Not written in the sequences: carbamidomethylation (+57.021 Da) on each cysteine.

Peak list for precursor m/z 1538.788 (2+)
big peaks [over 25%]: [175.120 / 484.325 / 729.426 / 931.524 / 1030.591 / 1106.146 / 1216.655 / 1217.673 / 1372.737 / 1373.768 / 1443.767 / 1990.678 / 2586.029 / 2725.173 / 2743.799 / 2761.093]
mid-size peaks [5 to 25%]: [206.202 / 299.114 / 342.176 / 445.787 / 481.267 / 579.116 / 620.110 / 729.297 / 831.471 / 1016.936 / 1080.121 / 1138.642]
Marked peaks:
y(1) 175.12
b(4) 342.18
y(4) 484.33
y(7) 729.43
y(9) 931.52
y(10) 1030.59
y(11) 1216.66
y(13) 1372.74
y(14) 1443.77
Shortlist: {"GQGVIEENEVYSNTLAGVWVTTGSTPVLR": "90%"}
Matched intensity: 47%
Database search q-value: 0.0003
Taxon: Homo sapiens
Order not shown by the fragments: G1-V4, I5-L15, G17-V18, G23-T25, P26-L28

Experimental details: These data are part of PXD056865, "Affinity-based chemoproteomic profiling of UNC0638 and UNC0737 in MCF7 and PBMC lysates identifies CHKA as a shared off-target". Taxonomy: Homo sapiens. The peptides come from proteins digested with trypsin. The instrument was Q Exactive. Where isotope peaks gave a fragment's charge, it was converted to its singly charged m/z.